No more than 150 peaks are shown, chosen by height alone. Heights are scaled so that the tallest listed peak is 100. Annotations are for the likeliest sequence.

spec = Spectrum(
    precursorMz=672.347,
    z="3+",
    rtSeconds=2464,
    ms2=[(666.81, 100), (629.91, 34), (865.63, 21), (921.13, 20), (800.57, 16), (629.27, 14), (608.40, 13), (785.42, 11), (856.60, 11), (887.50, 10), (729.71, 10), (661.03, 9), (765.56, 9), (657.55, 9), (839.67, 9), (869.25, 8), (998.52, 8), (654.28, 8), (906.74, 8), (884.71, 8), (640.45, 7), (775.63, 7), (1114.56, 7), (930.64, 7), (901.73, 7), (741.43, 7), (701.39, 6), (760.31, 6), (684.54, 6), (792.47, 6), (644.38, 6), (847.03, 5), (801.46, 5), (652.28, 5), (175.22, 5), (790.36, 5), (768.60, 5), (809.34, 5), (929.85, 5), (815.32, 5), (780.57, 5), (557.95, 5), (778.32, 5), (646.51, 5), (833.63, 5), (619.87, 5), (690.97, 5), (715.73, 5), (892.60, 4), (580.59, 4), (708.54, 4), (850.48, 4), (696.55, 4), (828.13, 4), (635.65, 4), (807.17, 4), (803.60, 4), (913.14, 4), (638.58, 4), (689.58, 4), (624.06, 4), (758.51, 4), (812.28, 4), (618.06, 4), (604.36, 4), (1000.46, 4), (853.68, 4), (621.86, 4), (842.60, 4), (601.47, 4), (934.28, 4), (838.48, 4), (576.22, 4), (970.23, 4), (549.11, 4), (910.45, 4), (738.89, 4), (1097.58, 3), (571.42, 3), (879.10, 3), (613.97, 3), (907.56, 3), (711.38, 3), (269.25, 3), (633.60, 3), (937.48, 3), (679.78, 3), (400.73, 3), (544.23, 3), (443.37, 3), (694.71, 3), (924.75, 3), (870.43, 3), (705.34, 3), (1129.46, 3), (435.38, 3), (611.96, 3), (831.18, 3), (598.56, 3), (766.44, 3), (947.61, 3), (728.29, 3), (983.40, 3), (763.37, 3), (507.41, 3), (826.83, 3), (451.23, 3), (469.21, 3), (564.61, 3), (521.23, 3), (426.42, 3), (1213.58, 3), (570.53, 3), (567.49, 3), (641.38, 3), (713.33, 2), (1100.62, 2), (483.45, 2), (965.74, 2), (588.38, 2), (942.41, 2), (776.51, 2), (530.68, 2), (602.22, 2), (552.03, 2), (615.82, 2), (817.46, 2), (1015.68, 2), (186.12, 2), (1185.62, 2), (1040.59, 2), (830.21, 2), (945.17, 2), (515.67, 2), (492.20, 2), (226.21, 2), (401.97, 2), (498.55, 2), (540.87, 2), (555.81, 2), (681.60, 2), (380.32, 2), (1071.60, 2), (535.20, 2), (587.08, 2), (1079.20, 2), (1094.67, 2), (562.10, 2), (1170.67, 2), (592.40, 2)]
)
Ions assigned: 175.22: y1, 588.38: y4, 901.73: y7, 1015.68: y8, 608.40: y10^2+, 765.56: y13^2+, 865.63: y15^2+, 800.57: b7, 887.50: b8, 1114.56: b10, 921.13: b16^2+, 785.42: y6-NH3, 654.28: b6-NH3, 856.60: b15^2+ or y15-H2O^2+, 666.81: precursor-H2O^3+, 801.46: b7 isotope
Leading candidate: EREAANESLNVTLQRER - 0.99
PTMs: none; Chemical formula: C81H139N29O31; Calculated mass: 2014.0192 Da; Matched intensity: 31%; Protein match: MICOS complex subunit MIC25 isoform X1 (CHCHD6, A0ABM5FJR5); Protein positions: 158-174; Protein's organism: Pogona vitticeps; Measured neutral mass: 2014.019 Da

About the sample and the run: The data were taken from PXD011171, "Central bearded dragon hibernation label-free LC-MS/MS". Sample origin: Pogona vitticeps. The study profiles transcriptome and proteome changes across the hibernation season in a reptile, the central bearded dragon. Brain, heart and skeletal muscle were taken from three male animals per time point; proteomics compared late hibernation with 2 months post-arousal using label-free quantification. Protease used: trypsin. Note that the instrument was Orbitrap Fusion Lumos. Fragment tolerance: 0.5 m/z.